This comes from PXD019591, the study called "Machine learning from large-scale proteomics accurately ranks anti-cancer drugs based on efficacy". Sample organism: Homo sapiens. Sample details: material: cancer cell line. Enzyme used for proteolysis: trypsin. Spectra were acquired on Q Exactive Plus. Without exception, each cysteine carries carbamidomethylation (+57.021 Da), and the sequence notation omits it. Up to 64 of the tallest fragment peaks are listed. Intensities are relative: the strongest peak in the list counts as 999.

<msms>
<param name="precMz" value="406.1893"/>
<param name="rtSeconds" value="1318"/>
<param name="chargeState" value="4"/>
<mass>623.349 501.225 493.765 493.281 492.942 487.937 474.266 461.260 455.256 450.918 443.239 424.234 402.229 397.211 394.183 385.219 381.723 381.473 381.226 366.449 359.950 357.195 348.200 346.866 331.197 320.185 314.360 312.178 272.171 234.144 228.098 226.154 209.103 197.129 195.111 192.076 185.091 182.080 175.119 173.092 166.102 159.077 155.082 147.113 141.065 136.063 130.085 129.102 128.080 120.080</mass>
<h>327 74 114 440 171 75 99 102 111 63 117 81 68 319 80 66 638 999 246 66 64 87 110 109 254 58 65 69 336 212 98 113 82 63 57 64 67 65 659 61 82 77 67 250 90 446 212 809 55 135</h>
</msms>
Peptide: KPS(ph)DDKHFGQAPSK
Reliability: 90%
Other candidates: none
Modifications: phosphorylation on S3
Molecular formula: C67H105N20O25P
Calculated mass: 1620.7297 Da
Precursor mass error: -1.0 ppm
Intensity explained: 23%
Bonds covered: 5 of 13
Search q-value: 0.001
Species: Homo sapiens
Order taken from the database: K1-P2, S3-Q10
What each peak is:
| m/z | ion |
|---|---|
| 147.11 | y1 |
| 234.14 | y2 |
| 331.20 | y3 |
| 166.10 | y3++ |
| 402.23 | y4 |
| 226.15 | b2 |
| 129.10 | y1-H2O |
| 130.09 | y1-NH3 |
| 120.08 | immonium F |